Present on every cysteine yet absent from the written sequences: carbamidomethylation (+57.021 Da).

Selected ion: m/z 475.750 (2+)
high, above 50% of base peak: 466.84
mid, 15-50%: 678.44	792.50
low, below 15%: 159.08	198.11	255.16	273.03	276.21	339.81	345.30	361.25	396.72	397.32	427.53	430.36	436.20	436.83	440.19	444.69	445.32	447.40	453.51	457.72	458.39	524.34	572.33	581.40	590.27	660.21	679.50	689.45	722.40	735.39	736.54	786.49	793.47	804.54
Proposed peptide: GTGGPGYTIK (prob. 99%)
Modifications: none | Elemental formula: C42H67N11O14 | Theoretical neutral mass: 949.4869 Da | Explained intensity: 78% | Backbone bonds with an ion: 7 of 9 | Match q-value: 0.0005 | Source protein: Peptidyl-prolyl cis-trans isomerase B (ppiB, P35137) | Residues: 62-71 | Residues the ladder does not order: P5-G6, T8-I9
Peak labels:
b2: 159.08
b3-H2O: 198.11
b4-H2O: 255.16
b4: 273.03
y6++: 339.81
y3: 361.25
y8++: 396.72
y9++: 447.40
parent-H2O++: 466.84
y4: 524.34
b7-H2O: 572.33
b7: 590.27
y6: 678.44
y6 isotope: 679.50
y7: 735.39
y7 isotope: 736.54
b9-H2O: 786.49
y8: 792.50
y8 isotope: 793.47
b9: 804.54

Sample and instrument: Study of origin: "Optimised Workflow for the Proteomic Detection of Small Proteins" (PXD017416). The sample under study is from Bacillus subtilis subsp. subtilis str. 168. Sample details: strain: 168 trp+; material: cells (intracellular proteins); extract: Lys-C digest; method: LTQ Orbitrap Elite, CID. Note that fragmentation was by CID. MS2 resolution: low (0.5 m/z tolerance).